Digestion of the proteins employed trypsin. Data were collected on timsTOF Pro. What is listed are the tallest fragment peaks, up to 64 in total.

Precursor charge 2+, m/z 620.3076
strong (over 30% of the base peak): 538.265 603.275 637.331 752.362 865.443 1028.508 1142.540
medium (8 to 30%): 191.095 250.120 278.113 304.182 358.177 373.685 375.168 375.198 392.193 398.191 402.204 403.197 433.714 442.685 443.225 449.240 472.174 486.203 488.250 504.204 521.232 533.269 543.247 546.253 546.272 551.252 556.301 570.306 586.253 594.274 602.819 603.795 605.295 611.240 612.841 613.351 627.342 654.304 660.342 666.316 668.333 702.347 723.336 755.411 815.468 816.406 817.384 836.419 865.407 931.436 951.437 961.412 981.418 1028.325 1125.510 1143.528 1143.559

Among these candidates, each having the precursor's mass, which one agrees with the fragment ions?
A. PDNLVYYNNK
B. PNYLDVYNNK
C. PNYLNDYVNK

(B)
Matches among the b and y ions: 5 for A, 12 for B and 6 for C.

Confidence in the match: firm, 99%
Interpreted peaks: internal NY-28 at 250.120 | internal NY at 278.113 | y3-17 at 358.177 | b3 at 375.168 | y3 at 375.198 | b4 at 488.250 | y4-17 at 521.232 | y4 at 538.265 | b5-17 at 586.253 | b5 at 603.275 | y5 at 637.331 | b6 at 702.347 | y6 at 752.362 | b7 at 865.407 | y7 at 865.443 | y8 at 1028.508 | y9-17 at 1125.510 | y9 at 1142.540